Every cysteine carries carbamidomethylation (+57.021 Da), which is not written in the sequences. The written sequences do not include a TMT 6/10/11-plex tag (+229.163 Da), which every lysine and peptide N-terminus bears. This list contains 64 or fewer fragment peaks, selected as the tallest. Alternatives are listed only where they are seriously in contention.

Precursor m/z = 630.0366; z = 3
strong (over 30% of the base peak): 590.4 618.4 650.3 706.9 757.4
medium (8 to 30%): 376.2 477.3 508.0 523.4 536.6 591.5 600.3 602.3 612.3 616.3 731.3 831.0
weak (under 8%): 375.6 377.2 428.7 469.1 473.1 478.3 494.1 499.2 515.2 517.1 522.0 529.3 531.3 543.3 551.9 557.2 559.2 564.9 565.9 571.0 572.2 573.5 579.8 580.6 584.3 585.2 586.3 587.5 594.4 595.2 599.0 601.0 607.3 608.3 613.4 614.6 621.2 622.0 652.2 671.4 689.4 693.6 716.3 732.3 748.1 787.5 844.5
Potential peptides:
1. STVVDPWGQVLTK [confident]
Elemental formula: C81[13C]8H144N18[15N]2O24 | Theoretical neutral mass: 1887.0871 Da | Intensity explained: 53% | Bond coverage: 8 of 12 | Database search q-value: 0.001 | Source protein: Omega-amidase NIT2 (Nit2, Q9JHW2) | Organism: Mus musculus | Residues whose order the peaks leave open: S1-V4, P6-W7
Explained peaks: 376.2 (y1) | 477.3 (y2) | 590.4 (y3) | 689.4 (y4) | 616.3 (b4) | 731.3 (b5) | 508.0 (b7++) | 536.6 (b8++) | 600.3 (b9++) | 650.3 (b10++) | 757.4 (b12++) | 377.2 (y1 iso1) | 478.3 (y2 iso1) | 591.5 (y3 iso1) | 732.3 (b5 iso1)

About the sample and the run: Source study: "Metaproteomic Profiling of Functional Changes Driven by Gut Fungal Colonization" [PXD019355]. Species: Mus musculus. Sample details: material: jejunal tissue. The protein sample was treated with trypsin for digestion. Instrument: Orbitrap Fusion Lumos (fragmentation by CID). Expect fragment mass errors of up to 0.5 m/z.